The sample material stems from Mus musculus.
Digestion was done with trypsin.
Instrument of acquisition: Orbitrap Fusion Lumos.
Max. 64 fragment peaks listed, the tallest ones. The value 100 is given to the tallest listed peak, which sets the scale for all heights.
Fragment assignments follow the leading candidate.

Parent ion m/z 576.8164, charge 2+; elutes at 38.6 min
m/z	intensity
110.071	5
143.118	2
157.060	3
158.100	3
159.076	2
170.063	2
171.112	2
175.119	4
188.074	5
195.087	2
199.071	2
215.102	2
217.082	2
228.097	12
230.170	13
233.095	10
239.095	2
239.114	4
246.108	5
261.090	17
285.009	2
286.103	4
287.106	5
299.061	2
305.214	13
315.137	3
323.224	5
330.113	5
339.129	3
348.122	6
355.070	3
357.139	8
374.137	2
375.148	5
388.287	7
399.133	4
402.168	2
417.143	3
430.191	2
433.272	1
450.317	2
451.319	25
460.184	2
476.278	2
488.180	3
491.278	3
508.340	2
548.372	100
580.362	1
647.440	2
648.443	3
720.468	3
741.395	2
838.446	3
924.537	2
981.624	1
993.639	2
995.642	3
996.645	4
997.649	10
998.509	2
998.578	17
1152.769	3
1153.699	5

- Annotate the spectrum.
  int(AV-CO)	143.12
int(SA)	159.08
int(AV)	171.11
int(ES-H2O)	199.07
int(ES)	217.08
int(SSA-H2O)	228.10
a2	233.10
int(SSA)	246.11
b2	261.09
tag ion	305.21
b3-H2O	330.11
b3	348.12
int(ESSA)	375.15
b4-H2O	417.14
y1	451.32
b5-H2O	488.18
y2	548.37
y3	647.44

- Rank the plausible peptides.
  MESSAVPK[+304.2071] [probable, 95%]

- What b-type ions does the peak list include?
  b2 and b3.

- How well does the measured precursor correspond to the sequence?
  The error is +0.1 ppm, given a calculated m/z of 576.8163.

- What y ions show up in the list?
  y1, y2 and y3.